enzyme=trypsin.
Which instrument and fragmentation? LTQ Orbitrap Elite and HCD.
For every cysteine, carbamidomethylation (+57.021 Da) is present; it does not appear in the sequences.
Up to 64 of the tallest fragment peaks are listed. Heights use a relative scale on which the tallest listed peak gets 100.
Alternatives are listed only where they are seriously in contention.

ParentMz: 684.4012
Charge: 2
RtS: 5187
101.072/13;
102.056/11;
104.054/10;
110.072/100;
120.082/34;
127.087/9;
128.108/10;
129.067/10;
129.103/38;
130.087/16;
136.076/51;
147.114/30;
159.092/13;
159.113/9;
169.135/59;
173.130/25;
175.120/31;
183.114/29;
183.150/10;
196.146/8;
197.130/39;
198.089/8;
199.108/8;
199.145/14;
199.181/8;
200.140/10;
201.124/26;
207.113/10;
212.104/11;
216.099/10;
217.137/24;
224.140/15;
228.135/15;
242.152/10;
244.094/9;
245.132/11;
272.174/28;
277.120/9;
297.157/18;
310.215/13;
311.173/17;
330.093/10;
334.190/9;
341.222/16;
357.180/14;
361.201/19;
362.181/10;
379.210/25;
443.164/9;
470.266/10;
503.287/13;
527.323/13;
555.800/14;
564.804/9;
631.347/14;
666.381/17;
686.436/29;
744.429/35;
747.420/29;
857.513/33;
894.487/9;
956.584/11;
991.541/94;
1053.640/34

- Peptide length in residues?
  Residues: 12.

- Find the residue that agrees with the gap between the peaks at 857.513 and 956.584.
  The step is 99.071; valine (V) has residue mass 99.068 and matches it.

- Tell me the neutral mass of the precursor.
  Neutral mass = 2 × (m/z − 1.00728) = 1366.788 Da.

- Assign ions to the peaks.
  147.11 y1
503.29 y4
631.35 y5
744.43 y6
857.51 y7
956.58 y8
1053.64 y9
527.32 y9^2
201.12 b2
129.10 y1-H2O
130.09 y1-NH3
183.11 b2-H2O
297.16 b3-H2O
173.13 a2
310.22 int(PVI)
311.17 int(NPV)
357.18 int(LQD)
470.27 int(ILQD)
101.07 imm Q

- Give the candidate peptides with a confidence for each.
  VTNPVILQDLQK, 99%

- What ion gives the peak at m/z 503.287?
  At m/z 503.287 the ion is y4, which denotes the last 4 residues (DLQK), charge 1+.

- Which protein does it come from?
  Basic amino acid transporter (CAALFM_C109210CA, A0A1D8PEJ7), residues 506 to 517.